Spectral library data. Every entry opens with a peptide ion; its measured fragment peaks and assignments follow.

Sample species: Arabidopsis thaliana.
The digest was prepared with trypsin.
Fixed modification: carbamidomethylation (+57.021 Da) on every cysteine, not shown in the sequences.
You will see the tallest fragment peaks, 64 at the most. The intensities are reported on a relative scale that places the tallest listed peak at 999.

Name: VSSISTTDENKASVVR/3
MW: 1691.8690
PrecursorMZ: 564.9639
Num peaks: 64
129.1020 999
130.0850 102
136.0760 577
141.1020 119
145.0960 80
147.1120 159
155.1170 105
159.1130 570 a2
160.0420 129
169.0970 210 b2-H2O
173.1290 749
175.0700 102
175.1190 432 y1
176.0190 97
178.0530 315
187.1080 501 b2
189.0860 98
201.1240 344
210.0250 521
226.1180 103
238.1170 179
240.1330 135
251.1020 98
256.1290 474 b3-H2O
256.2380 433
265.1180 457
270.1420 121 int(SSI-H2O)
274.1860 77 y2
288.1530 131 int(SSI)
293.1120 211
336.0420 98
341.2160 75
385.2540 95
409.2150 106
418.7350 329
460.2870 263 y4
480.2550 297
483.2510 92
527.0220 77
531.3250 355 y5
532.3210 83
536.2310 121
537.7380 92
547.2610 95
559.7900 144 y10^2+
593.3420 482
610.3170 291 y11^2+
653.8330 907 y12^2+
659.4130 108 y6
704.8590 100
708.3700 724
710.3850 208 y13^2+
710.8750 78
753.8940 373 y14^2+
773.4590 194 y7
797.4090 337 y15^2+
797.9000 145
836.4630 442
902.4940 172 y8
1017.5350 283 y9
1018.5250 78
1118.5730 216 y10
1219.6130 123 y11
1306.6520 212 y12
ID confidence: 99%

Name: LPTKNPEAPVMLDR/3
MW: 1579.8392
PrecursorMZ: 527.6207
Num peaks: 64
110.0710 224
115.0210 262
120.0810 590
129.1020 924
130.0860 92
136.0750 321
141.1020 131
143.1180 102
144.0480 101
147.1120 392
160.0420 435
169.0960 109
169.1330 446
171.1120 114
175.1190 527 y1
176.0190 202
178.0530 586
183.1490 188 a2
187.1440 893
194.0290 153
197.1280 314
199.1070 130
201.1230 584
210.0250 638
211.1440 140 b2
212.0210 138
212.0410 213
215.1390 450
220.9260 106
223.0780 199
226.1180 110
227.1020 115
229.1170 169
230.1500 132
240.1050 481
274.1870 336
284.1620 139
298.1400 102 int(PEA)
316.1030 293
320.1760 118
348.0020 172
353.0980 149
355.1960 103
365.7000 170 y6^2+
383.0030 100
400.0340 130
403.2290 206 y3
441.2420 153
486.2730 172
509.0550 119
534.2710 742 y4
554.3320 104 b5
596.2560 156
633.3380 444 y5
682.3870 707
730.3890 999 y6
738.3800 92
801.4330 321 y7
809.3730 164
840.4580 675
851.4640 154 b8
926.4710 101
1027.5380 387 y9
1141.5710 175 y10
ID confidence: 99%